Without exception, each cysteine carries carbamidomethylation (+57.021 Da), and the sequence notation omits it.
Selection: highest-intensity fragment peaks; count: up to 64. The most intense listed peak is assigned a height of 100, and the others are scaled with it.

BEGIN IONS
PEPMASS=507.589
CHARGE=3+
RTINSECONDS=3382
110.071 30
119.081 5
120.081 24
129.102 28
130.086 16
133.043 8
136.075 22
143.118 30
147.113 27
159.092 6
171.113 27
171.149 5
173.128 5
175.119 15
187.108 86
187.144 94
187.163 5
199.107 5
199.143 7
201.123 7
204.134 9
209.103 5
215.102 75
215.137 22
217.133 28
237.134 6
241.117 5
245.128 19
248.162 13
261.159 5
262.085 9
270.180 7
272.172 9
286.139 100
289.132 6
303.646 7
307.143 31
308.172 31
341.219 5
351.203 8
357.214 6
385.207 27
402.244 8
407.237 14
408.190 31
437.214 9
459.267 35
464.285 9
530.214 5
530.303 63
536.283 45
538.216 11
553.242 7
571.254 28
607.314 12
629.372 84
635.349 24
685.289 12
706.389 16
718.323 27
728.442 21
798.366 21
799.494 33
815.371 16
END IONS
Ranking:
  VAHVEVAPFYTCK (prob. 99%)
Calculated monoisotopic mass: 1519.7493 Da
Matched intensity: 35%
Bond coverage: 11 of 12
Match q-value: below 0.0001
Organism: Homo sapiens
Interpreted peaks:
536.28  b5
307.14  y2
408.19  y3
308.17  b3
110.07  imm(H)
143.12  a2
129.10  y1-H2O
571.25  y4
171.11  b2
718.32  y5
147.11  y1
635.35  b6
120.08  imm(F)
136.08  imm(Y)
130.09  y1-NH3
815.37  y6
706.39  b7
407.24  b4
437.21  int(AHVE)
133.04  imm(C(cam))
553.24  y4-H2O
289.13  y2-H2O

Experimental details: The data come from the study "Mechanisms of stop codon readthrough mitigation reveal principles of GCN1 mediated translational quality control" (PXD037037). The study's record names Caenorhabditis elegans and Homo sapiens. Proteolytic enzyme: trypsin. Peptides were fragmented with HCD and the spectra were recorded on Q Exactive HF.